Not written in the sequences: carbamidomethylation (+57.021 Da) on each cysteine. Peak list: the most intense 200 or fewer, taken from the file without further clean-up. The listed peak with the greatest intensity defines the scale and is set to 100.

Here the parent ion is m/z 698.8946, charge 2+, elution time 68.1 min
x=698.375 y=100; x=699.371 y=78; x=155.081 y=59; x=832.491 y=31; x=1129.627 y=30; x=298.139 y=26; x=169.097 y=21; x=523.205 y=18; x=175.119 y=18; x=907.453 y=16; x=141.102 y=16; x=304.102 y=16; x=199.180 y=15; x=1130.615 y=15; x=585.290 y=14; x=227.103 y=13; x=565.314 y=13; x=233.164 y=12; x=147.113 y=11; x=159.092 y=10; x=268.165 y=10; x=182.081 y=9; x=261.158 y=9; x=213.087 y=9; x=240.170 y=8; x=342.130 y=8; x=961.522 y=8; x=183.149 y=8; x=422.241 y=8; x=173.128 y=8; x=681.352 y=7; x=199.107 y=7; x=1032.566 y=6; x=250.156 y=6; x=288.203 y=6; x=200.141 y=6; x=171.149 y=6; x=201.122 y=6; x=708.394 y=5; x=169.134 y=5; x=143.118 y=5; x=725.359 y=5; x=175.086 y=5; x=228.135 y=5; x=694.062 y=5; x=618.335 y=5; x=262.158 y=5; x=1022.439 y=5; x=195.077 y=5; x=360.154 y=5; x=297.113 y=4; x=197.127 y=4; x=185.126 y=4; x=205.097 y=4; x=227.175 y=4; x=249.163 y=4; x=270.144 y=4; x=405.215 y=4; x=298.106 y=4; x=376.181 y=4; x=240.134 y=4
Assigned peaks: 147.113 (y(1)), 155.081 (b(2)), 240.170 (a(3)), 250.156 (b(3)-H2O), 268.165 (b(3)), 298.139 (PAE internal), 405.215 (y(3)-NH3), 422.241 (y(3)), 565.314 (y(10)^2), 832.491 (y(7)), 961.522 (y(8)), 1032.566 (y(9)), 1129.627 (y(10))
Putative peptide: GPLPAEPTVLFQK
Est. probability: 0.99
PTMs: none; Elemental formula: C66H105N15O18; Precursor mass error: -1.1 ppm; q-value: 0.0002; Protein: Microtubule-associated protein 1S (MAP1S, A6QQ70); Position in protein: 374-386; Precursor neutral mass: 1395.775 Da

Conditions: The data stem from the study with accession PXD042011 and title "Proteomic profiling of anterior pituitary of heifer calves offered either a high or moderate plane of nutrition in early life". Species of origin: Bos taurus. The sample: material: anterior pituitary; time: 21 weeks of age. Protease: trypsin. Instrument: Q Exactive HF (fragmentation by HCD).